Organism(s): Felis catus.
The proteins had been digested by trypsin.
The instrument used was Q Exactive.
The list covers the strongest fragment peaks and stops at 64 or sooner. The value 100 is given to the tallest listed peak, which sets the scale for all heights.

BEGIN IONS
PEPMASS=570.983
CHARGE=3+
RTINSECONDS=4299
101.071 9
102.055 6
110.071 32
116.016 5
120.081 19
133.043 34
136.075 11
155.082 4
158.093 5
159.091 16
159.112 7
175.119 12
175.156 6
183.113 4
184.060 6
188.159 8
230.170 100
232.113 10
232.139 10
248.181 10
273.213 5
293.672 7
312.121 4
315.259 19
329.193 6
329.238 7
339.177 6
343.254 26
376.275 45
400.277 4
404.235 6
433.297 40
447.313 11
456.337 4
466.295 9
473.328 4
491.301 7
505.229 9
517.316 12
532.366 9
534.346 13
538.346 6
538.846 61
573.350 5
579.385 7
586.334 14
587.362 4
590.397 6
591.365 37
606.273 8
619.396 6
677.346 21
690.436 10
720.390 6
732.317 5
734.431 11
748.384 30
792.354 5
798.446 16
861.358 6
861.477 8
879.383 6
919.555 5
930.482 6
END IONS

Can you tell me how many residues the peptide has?
12 residues long.

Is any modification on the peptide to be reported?
Yes, record a TMT 6/10/11-plex tag on the N-terminus, carbamidomethylation on C4, carbamidomethylation on C7 and a TMT 6/10/11-plex tag on K12.

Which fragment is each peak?
230.170 -> tag ion | 376.275 -> y1 | 591.365 -> y4 | 133.043 -> C(cam) immonium | 748.384 -> b5 | 677.346 -> b4 | 534.346 -> y3 | 517.316 -> b3 | 447.313 -> y2 | 690.436 -> y5 | 861.477 -> b6 | 720.390 -> a5 | 404.235 -> b2 | 573.350 -> y4-H2O

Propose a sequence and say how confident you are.
1. [+229.1629]-SSLC[+57.0215]ALC[+57.0215]VGSAK[+229.1629] (prob. 0.99)

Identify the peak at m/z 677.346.
The peak at m/z 677.346 is the ion b4, which here means the first 4 residues (SSLC), charge 1+.